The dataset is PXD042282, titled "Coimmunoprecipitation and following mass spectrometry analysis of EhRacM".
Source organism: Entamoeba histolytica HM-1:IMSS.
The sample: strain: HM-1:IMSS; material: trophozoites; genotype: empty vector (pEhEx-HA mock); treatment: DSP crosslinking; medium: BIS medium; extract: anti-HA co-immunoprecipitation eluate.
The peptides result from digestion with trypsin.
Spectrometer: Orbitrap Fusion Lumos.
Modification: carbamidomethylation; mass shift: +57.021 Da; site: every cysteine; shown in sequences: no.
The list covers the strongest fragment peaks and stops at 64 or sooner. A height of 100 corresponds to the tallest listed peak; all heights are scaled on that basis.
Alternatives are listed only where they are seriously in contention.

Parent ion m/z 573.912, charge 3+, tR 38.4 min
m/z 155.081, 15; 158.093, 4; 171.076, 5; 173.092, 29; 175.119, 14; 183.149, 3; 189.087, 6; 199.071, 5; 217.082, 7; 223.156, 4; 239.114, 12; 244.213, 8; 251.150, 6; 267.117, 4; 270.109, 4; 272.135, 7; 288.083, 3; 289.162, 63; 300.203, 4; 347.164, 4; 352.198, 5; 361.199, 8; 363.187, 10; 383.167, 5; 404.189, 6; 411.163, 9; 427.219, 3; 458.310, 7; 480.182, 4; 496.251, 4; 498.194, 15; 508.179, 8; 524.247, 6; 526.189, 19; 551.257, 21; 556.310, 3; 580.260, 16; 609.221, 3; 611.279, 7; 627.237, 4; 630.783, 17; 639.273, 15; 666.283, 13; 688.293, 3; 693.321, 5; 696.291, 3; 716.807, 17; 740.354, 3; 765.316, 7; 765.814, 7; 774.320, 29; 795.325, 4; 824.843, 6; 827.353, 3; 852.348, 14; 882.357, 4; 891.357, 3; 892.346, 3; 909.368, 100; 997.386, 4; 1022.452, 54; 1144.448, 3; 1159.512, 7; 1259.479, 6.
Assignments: b2-H2O 155.081, y1-NH3 158.093, b2 173.092, y1 175.119, int TN(+0.98)-CO 189.087, int TN(+0.98)-H2O 199.071, int TN(+0.98) 217.082, int HL-CO 223.156, int TH 239.114, int HL 251.150, b3-H2O 270.109, y2-NH3 272.135, int N(+0.98)GD 288.083, y2 289.162, int THL 352.198, y3 404.189, int GDTH 411.163, y4 551.257, y10++ 580.260, y11++ 630.783, y5 666.283, y12++ 688.293, y13++ 716.807, y14-H2O++ 765.316, y14-NH3++ 765.814, y14++ 774.320, y6 795.325, y15++ 824.843, y7 852.348, y8-H2O 891.357, y8-NH3 892.346, y8 909.368, y9 1022.452, y10 1159.512
Candidates:
#1 ATN(+0.98)GDTHLGGEDFDNR (0.99)
Chemical formula: C69H102N22O30
Theoretical neutral mass: 1718.7132 Da
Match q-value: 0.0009
Order not shown by the fragments: none